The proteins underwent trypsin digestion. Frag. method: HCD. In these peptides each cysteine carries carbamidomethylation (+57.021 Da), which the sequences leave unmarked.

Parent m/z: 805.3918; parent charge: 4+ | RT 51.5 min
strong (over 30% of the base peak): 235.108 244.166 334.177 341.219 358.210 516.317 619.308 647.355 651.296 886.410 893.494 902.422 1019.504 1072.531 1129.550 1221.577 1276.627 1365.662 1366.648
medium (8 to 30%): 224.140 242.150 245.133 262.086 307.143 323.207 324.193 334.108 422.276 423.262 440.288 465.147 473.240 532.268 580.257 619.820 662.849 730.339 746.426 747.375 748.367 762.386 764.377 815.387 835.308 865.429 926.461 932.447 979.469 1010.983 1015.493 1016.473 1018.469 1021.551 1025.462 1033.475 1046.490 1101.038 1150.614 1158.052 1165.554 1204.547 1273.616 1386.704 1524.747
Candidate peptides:
#1 QLVVMGEM(+15.99)NYGENTIHININGQQSQEQK: 70%
#2 QLVVM(+15.99)GEMNYGENTIHININGQQSQEQK: 20%
Too few site-determining ions to place the modification firmly.
Neutral mass: 3217.538 Da
Peak labels, assuming the first:
ion	m/z
b2-H2O	224.140
b2	242.150
b3-H2O	323.207
b3-NH3	324.193
GEM(+15.99) internal	334.108
b3	341.219
b4-H2O	422.276
b4-NH3	423.262
b4	440.288
MGEM(+15.99) internal	465.147
y4	532.268
y5	619.308
y6-NH3	730.339
y6	747.375
y13^2	762.386
b8-H2O	886.410
y16^2	926.461
y8	932.447
y18-NH3^2	1010.983
b9	1018.469
y18^2	1019.504
y9	1046.490
y19^2	1101.038
y20^2	1158.052
y11	1273.616
y12	1386.704
Probable co-eluting peptide: EGICGSCAMNIGGQNTLACICK/3 at m/z 805.35, with y2 307.143, y4 580.257, y5 651.296, y6 764.377, b8 835.308, y7 865.429, y8 979.469, y11 1221.577